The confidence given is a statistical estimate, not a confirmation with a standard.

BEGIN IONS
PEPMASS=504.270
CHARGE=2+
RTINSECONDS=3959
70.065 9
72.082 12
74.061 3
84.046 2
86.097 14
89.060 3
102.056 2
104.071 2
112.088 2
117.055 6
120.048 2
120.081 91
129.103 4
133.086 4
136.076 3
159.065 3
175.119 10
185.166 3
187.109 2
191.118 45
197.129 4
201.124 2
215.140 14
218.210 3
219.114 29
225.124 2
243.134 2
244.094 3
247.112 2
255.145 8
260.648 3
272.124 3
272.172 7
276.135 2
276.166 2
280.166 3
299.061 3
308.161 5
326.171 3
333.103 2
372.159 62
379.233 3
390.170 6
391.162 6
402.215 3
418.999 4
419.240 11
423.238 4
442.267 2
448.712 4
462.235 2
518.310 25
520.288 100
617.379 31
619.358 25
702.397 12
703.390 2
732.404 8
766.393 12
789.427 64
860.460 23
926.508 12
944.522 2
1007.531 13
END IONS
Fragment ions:
175.119 → y1
272.172 → y2
419.240 → y3
518.310 → y4
617.379 → y5
732.404 → y6
789.427 → y7
860.460 → y8
219.114 → b2
276.135 → b3
391.162 → b4
255.145 → y2-NH3
402.215 → y3-NH3
191.118 → a2
1007.531 → prec
244.094 → AGD internal
272.124 → GDV internal
70.065 → P immonium
72.082 → V immonium
112.088 → R-NH3 immonium
120.081 → F immonium
Proposed peptides:
1. FAGDVVFPR | 99%
Modifications: none | Bond coverage: 8 of 8 | Precursor neutral mass: 1006.525 Da

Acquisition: organism=Homo sapiens. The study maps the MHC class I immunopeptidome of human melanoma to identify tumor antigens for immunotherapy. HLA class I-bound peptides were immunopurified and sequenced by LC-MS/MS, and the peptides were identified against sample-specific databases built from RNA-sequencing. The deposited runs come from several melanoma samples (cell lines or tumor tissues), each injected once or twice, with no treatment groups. Conditions of this sample: extract: MHC class I immunoprecipitated peptides. Undigested sample; no protease applied. These spectra were measured on orbitrap.